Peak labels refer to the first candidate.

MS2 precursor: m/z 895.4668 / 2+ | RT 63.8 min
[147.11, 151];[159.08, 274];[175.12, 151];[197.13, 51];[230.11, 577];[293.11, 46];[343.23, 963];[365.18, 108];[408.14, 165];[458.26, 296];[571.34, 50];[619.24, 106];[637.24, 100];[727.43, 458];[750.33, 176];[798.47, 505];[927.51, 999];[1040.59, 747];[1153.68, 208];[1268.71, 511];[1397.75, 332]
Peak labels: [(147.11, "y1"), (159.08, "b2"), (197.13, "PV internal"), (230.11, "b3"), (293.11, "YE internal"), (343.23, "y3"), (408.14, "YEN[+0.9840] internal"), (458.26, "y4"), (571.34, "y5"), (619.24, "b6-H2O"), (637.24, "b6"), (727.43, "y7"), (750.33, "b7"), (798.47, "y8"), (927.51, "y9"), (1040.59, "y10"), (1153.68, "y11"), (1268.71, "y12"), (1397.75, "y13")]
Ranked matches:
1) TGAYEN[+0.9840]LIEAGVIDPVK, high, 99%
Calculated monoisotopic mass: 1788.9145 Da; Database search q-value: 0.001

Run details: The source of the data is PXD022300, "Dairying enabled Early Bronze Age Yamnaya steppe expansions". Conditions of this sample: organism: Homo sapiens; material: dental calculus (ancient). The protease used was trypsin. Recorded on Q Exactive HF.